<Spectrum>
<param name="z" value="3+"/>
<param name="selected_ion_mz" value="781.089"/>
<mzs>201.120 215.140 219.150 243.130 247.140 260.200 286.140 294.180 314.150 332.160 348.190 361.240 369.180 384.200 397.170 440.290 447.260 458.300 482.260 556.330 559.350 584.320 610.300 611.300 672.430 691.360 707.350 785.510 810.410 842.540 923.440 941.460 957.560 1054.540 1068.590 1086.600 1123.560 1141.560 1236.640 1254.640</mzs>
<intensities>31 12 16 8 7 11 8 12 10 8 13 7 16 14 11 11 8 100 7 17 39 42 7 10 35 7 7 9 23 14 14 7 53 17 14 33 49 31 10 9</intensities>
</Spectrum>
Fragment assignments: -
Proposed peptides: unidentified

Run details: organism=Rattus norvegicus. Protein cleavage by trypsin. Data acquired on Q Exactive HF-X.